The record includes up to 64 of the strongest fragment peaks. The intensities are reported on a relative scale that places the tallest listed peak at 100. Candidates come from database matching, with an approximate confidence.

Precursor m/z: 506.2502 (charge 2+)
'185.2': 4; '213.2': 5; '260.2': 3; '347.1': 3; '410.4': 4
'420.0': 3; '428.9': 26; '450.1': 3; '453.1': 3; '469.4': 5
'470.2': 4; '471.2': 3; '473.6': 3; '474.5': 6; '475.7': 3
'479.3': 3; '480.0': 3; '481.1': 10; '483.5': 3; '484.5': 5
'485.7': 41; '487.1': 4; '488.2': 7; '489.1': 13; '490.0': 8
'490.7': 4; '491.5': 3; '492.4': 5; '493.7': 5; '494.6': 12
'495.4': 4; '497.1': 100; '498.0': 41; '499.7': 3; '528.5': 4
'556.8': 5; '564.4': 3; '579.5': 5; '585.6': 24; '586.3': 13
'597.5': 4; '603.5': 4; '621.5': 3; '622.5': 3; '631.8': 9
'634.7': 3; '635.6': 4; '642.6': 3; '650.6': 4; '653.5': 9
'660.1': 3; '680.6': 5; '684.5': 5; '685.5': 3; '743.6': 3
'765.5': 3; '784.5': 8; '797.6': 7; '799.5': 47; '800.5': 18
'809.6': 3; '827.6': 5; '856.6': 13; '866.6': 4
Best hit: LVDSQM(ox)FR (strong, 95%)
Modifications: oxidation on M6 | Precursor mass error: +0.3 ppm | Share of listed intensity explained: 33% | Bonds covered: 4 of 7 | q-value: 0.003 | Order not shown by the fragments: L1-V2, M6-R8
Ions assigned:
185.2,a2
213.2,b2
469.4,y3
497.1,precursor-H2O(2+)
597.5,y4
684.5,y5
685.5,y5 13C
799.5,y6
800.5,y6 13C

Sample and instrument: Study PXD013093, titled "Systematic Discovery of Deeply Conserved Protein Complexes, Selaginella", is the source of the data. This sample is of Selaginella moellendorffii origin. Recorded for this sample: run type: fraction series; material: green tissue; extract: native protein extract, size exclusion chromatography; fraction: SEC fraction 23. Peptides were generated by digestion with trypsin. The mass spectrometer used for acquisition was Orbitrap Fusion Lumos. Fragment masses are of low resolution, good to about 0.5 m/z.